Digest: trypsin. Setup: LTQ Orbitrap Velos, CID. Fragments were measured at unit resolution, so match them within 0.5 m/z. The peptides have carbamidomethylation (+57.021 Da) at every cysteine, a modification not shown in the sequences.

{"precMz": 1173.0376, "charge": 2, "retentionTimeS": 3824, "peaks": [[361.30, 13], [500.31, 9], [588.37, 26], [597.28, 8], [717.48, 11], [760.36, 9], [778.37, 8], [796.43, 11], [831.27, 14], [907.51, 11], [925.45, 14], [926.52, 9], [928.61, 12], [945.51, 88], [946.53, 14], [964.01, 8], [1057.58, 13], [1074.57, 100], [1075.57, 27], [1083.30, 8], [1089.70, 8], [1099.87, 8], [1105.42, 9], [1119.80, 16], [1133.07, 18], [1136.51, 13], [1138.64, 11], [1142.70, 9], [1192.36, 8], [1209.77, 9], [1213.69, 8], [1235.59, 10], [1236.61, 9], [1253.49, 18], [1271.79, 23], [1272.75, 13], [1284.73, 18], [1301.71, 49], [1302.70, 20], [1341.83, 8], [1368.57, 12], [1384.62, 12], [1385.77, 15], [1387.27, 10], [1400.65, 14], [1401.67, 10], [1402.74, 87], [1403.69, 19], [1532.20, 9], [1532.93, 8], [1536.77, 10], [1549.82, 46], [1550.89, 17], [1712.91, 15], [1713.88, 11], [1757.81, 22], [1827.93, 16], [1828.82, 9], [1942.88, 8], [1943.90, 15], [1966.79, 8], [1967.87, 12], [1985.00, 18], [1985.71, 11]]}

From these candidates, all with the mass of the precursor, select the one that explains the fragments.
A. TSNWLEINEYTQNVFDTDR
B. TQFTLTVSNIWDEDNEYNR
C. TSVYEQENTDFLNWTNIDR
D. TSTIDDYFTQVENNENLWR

It's D: TSTIDDYFTQVENNENLWR.

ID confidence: secure
Peak identities:
| m/z | ion |
|---|---|
| 361.30 | y2 |
| 500.31 | b5-H2O |
| 588.37 | y4 |
| 717.48 | y5 |
| 778.37 | b7-H2O |
| 796.43 | b7 |
| 925.45 | b8-H2O |
| 926.52 | b8-H2O M+1 |
| 945.51 | y7 |
| 946.53 | y7 M+1 |
| 1057.58 | y8-NH3 |
| 1074.57 | y8 |
| 1075.57 | y8 M+1 |
| 1271.79 | b11 |
| 1272.75 | b11 M+1 |
| 1284.73 | y10-NH3 |
| 1301.71 | y10 |
| 1302.70 | y10 M+1 |
| 1385.77 | y11-NH3 |
| 1400.65 | b12 |
| 1401.67 | b12 M+1 |
| 1402.74 | y11 |
| 1403.69 | y11 M+1 |
| 1532.93 | y12-NH3 |
| 1549.82 | y12 |
| 1550.89 | y12 M+1 |
| 1712.91 | y13 |
| 1713.88 | y13 M+1 |
| 1757.81 | b15 |
| 1827.93 | y14 |
| 1828.82 | y14 M+1 |
| 1942.88 | y15 |
| 1967.87 | b17-NH3 |
| 1985.00 | b17 |